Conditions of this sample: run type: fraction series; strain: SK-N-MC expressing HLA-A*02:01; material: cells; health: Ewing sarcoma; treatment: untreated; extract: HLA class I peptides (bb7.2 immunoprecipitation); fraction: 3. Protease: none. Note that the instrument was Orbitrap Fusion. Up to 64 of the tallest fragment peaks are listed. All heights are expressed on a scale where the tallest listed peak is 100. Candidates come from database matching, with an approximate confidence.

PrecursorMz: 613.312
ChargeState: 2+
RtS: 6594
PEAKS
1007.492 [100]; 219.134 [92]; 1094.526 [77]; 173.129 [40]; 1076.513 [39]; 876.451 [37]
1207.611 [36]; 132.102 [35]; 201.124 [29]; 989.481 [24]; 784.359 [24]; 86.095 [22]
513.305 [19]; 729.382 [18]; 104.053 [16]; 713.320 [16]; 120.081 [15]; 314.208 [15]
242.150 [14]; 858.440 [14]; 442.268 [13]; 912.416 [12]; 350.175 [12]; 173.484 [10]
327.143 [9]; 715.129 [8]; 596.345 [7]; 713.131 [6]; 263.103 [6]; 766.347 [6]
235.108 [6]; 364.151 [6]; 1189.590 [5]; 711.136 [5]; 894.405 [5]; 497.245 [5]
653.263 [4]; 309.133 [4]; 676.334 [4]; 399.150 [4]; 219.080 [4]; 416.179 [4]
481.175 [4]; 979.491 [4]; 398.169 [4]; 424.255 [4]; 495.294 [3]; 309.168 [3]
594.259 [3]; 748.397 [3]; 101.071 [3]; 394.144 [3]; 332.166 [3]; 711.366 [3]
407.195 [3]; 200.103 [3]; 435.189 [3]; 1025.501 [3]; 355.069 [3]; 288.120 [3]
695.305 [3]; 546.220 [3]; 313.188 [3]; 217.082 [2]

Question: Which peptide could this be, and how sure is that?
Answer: SLLQATDFMSL, 99%

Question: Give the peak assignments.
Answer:
| m/z | ion |
|---|---|
| 86.095 | imm L/I |
| 101.071 | imm Q |
| 104.053 | imm M |
| 120.081 | imm F |
| 132.102 | y1 |
| 173.129 | a2 |
| 200.103 | internal QA |
| 201.124 | b2 |
| 217.082 | internal TD |
| 219.080 | internal MS |
| 219.134 | y2 |
| 235.108 | internal DF-CO |
| 242.150 | internal LQ |
| 263.103 | internal DF |
| 288.120 | internal ATD |
| 313.188 | internal LQA |
| 314.208 | b3 |
| 332.166 | y3-H2O |
| 350.175 | y3 |
| 364.151 | internal TDF |
| 394.144 | internal DFM |
| 416.179 | internal QATD |
| 424.255 | b4-H2O |
| 435.189 | internal ATDF |
| 442.268 | b4 |
| 481.175 | internal DFMS |
| 495.294 | b5-H2O |
| 497.245 | y4 |
| 513.305 | b5 |
| 594.259 | y5-H2O |
| 596.345 | b6-H2O |
| 695.305 | y6-H2O |
| 711.366 | b7-H2O |
| 713.320 | y6 |
| 729.382 | b7 |
| 766.347 | y7-H2O |
| 784.359 | y7 |
| 858.440 | b8-H2O |
| 876.451 | b8 |
| 894.405 | y8-H2O |
| 912.416 | y8 |
| 979.491 | a9 |
| 989.481 | b9-H2O |
| 1007.492 | b9 |
| 1025.501 | y9 |
| 1076.513 | b10-H2O |
| 1094.526 | b10 |

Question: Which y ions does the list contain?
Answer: y1, y2, y3, y4, y6, y7, y8 and y9.

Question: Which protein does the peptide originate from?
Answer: Thy-1 membrane glycoprotein (THY1, P04216), residues 151 to 161.

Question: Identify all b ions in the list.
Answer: b2, b3, b4, b5, b7, b8, b9 and b10.